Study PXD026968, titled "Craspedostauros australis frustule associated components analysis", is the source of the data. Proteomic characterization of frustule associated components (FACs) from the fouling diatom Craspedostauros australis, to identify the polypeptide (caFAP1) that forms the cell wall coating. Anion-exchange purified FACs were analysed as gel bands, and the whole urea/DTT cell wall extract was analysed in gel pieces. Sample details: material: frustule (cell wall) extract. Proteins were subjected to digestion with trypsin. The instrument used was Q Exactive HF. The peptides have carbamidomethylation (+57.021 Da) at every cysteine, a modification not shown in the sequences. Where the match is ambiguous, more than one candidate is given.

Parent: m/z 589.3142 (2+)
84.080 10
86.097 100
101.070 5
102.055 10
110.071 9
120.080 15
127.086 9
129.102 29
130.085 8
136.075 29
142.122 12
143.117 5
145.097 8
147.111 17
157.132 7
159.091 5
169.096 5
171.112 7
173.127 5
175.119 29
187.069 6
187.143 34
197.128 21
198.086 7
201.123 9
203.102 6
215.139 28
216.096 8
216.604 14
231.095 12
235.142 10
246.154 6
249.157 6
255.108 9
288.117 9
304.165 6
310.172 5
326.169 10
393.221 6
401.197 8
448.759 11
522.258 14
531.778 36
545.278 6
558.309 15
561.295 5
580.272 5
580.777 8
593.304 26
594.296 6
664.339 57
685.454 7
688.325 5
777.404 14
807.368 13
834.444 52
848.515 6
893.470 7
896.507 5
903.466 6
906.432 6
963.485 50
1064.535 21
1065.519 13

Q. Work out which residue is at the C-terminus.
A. Arginine, i.e. R.

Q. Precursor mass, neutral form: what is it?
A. 1176.614 Da, the result of (m/z minus 1.00728) times 2.

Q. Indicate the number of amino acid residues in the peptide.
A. Length: 11 residues.

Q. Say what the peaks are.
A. {"175.119": "y1 +R", "246.154": "y2 +A", "393.221": "y3 +F", "522.258": "y4 +E", "593.304": "y5 +A", "664.339": "y6 +A", "834.444": "y8 +GL", "963.485": "y9 +E", "1064.535": "y10 +T", "215.139": "b2 +IT", "401.197": "b4 +EG", "197.128": "b2-H2O", "326.169": "b3-H2O", "187.143": "a2", "143.117": "GL-CO internal", "171.112": "GL internal", "187.069": "EG internal", "203.102": "TE-CO internal", "231.095": "TE internal", "288.117": "TEG internal", "86.097": "imm. L/I", "102.055": "imm. E", "120.080": "imm. F"}

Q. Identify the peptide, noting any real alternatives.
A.
  ITEGLAAEFAR	very strong, 99%